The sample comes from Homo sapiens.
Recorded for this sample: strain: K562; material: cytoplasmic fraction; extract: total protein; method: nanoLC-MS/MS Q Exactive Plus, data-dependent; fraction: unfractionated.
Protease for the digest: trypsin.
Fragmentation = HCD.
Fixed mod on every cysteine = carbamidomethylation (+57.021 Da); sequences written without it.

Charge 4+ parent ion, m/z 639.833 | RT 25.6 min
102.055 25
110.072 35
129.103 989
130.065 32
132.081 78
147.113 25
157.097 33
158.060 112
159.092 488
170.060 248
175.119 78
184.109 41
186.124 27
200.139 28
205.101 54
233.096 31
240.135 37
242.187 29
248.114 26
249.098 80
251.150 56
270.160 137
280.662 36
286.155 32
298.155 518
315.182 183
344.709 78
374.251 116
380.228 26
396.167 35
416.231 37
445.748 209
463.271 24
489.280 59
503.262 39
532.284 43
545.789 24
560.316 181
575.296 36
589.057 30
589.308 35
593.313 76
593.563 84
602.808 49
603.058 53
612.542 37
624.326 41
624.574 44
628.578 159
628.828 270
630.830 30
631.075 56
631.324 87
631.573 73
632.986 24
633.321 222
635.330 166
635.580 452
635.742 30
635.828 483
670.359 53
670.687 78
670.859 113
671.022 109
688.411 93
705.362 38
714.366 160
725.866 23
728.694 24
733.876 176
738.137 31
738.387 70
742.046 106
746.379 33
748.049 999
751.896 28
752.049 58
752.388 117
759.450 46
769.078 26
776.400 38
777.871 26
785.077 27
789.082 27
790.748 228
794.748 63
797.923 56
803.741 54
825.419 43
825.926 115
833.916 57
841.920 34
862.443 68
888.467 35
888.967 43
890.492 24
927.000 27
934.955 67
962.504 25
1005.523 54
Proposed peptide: WKTMSAKEKGKFEDMAKADKAR (prob. 0.99)
PTMs: none | Bond coverage: 16 of 21 | Species: Homo sapiens | Stretches of unproven order: S5-K7, K11-E13, K20-A21
Fragment assignments: 102.055 Imm-E | 159.092 Imm-W | 175.119 y1 | 186.124 KG internal | 200.139 AK internal | 205.101 TM-CO internal | 233.096 TM internal | 280.662 y5++ | 298.155 b2-NH3 | 315.182 b2 | 344.709 y6++ | 374.251 y3 | 380.228 y7++ | 416.231 b3 | 445.748 y8++ | 489.280 y4 | 503.262 y9++ | 532.284 y14+++ | 545.789 b9++ | 560.316 y5 | 575.296 y15+++ | 593.313 y21++++ | 593.563 y21++++ M+1 | 635.330 precursor-H2O++++ | 635.580 precursor-NH3++++ | 635.828 precursor-NH3++++ M+1 | 670.687 y18+++ | 671.022 y18+++ M+1 | 688.411 y6 | 705.362 y12++ | 714.366 y19+++ | 733.876 y13++ | 748.049 y20+++ | 759.450 y7 | 776.400 b13++ | 790.748 y21+++ | 797.923 y14++ | 833.916 b14++ | 862.443 y15++ | 890.492 y8 | 934.955 b16++ | 1005.523 y9